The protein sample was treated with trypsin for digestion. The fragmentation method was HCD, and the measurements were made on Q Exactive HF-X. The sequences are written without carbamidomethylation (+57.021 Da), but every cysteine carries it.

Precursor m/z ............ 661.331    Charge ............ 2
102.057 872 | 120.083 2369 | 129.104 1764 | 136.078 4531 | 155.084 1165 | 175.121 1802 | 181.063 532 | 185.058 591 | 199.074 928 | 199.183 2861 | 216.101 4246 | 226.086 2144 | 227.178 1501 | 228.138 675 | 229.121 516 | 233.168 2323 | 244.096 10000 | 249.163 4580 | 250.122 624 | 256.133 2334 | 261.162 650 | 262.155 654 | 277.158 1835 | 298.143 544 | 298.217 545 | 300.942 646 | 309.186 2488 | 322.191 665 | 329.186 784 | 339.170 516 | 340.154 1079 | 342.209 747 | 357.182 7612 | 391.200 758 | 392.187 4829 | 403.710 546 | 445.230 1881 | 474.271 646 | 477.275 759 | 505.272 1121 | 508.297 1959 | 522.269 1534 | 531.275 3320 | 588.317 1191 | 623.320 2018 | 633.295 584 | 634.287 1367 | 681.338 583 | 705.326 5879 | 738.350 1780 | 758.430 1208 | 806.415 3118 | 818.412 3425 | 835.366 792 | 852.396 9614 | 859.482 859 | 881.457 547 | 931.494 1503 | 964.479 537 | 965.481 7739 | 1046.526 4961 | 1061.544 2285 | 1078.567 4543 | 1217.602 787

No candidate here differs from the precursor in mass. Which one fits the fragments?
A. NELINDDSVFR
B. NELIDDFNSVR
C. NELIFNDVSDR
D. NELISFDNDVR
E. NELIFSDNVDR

The peptide is NELINDDSVFR (A). Ion types: b and y; matched: 10 for A, 6 for B, 7 for C, 6 for D and 7 for E.

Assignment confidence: secure
Peaks accounted for: 244.096 is b2, 852.396 is y7, 965.481 is y8, 357.182 is b3, 1078.567 is y9, 216.101 is a2, 531.275 is y9-NH3 2+, 199.183 is internal LI-CO, 120.083 is imm F, 1061.544 is y9-NH3, 226.086 is b2-H2O, 623.320 is y5, 508.297 is y4, 175.121 is y1, 738.350 is y6, 227.178 is internal LI, 340.154 is b3-NH3, 102.057 is imm E, 835.366 is y7-NH3, 329.186 is a3, 228.138 is internal IN, 322.191 is y2, 339.170 is b3-H2O
Likely also present: YLDLIANEESR (2+, m/z 661.84): 262.155 is y2, 277.158 is b2, 391.200 is y3, 392.187 is b3, 505.272 is b4, 634.287 is y5, 705.326 is y6, 818.412 is y7, 931.494 is y8, 1046.526 is y9